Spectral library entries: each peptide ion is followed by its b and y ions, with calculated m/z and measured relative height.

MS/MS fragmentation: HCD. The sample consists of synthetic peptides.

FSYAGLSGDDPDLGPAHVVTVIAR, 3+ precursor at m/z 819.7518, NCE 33
(175.119, 12) y1
(235.108, 27) b2
(246.156, 9) y2
(359.240, 11) y3
(398.171, 14) b3
(447.780, 8) y8^2+
(458.309, 5) y4
(469.208, 5) b4
(526.230, 5) b5
(531.825, 13) y10^2+
(559.356, 16) y5
(560.335, 23) y11^2+
(616.877, 36) y12^2+
(639.314, 3) b6
(658.425, 26) y6
(674.391, 5) y13^2+
(722.917, 100) y14^2+
(726.346, 1) b7
(757.493, 21) y7
(780.431, 17) y15^2+
(837.944, 5) y16^2+
(866.455, 23) y17^2+
(894.552, 15) y8
(898.394, 1) b9
(909.971, 40) y18^2+
(965.589, 3) y9
(966.513, 7) y19^2+
(995.024, 19) y20^2+
(1030.542, 9) y21^2+
(1062.642, 25) y10
(1119.663, 39) y11
(1232.747, 8) y12
(1347.774, 4) y13
(1444.827, 11) y14

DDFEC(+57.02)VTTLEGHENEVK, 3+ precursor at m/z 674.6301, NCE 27
(147.113, 21) y1
(231.061, 30) b2
(246.181, 11) y2
(378.130, 21) b3
(489.267, 5) y4
(507.172, 9) b4
(527.762, 11) y9^2+
(578.286, 14) y10^2+
(618.309, 10) y5
(628.810, 48) y11^2+
(678.344, 34) y12^2+
(758.359, 100) y13^2+
(812.390, 16) y7
(822.880, 55) y14^2+
(896.415, 25) y15^2+
(941.432, 17) y8
(1155.564, 10) y10
(1256.612, 10) y11

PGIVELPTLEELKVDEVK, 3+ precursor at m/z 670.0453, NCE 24
(147.113, 11) y1
(155.081, 38) b2
(246.181, 35) y2
(268.166, 56) b3
(359.211, 1) y6^2+
(367.234, 27) b4
(375.224, 6) y3
(415.753, 5) y7^2+
(480.274, 4) y8^2+
(490.251, 3) y4
(496.277, 19) b5
(544.795, 4) y9^2+
(589.319, 7) y5
(601.337, 3) y10^2+
(609.361, 25) b6
(651.861, 1) y11^2+
(700.388, 90) y12^2+
(717.414, 9) y6
(756.930, 49) y13^2+
(759.943, 1) b14^2+
(807.461, 5) b8
(817.456, 10) b15^2+
(821.451, 84) y14^2+
(830.498, 5) y7
(870.985, 100) y15^2+
(881.977, 22) b16^2+
(920.545, 3) b9
(927.527, 26) y16^2+
(931.511, 3) b17^2+
(956.038, 42) y17^2+
(959.541, 4) y8
(1049.588, 4) b10
(1088.583, 6) y9
(1178.630, 4) b11
(1201.667, 2) y10
(1291.714, 3) b12
(1302.715, 2) y11
(1399.768, 12) y12

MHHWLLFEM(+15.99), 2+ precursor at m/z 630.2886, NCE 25
(166.053, 99) y1
(269.107, 13) b2
(295.096, 55) y2
(353.168, 1) b5^2+
(406.166, 24) b3
(409.710, 6) b6^2+
(442.164, 63) y3
(483.244, 18) b7^2+
(547.766, 40) b8^2+
(555.248, 31) y4
(564.768, 4) y8^2+
(592.245, 22) b4
(668.332, 7) y5
(705.329, 61) b5
(818.413, 100) b6
(854.412, 5) y6
(965.481, 65) b7
(991.471, 9) y7
(1094.524, 56) b8
(1128.530, 2) y8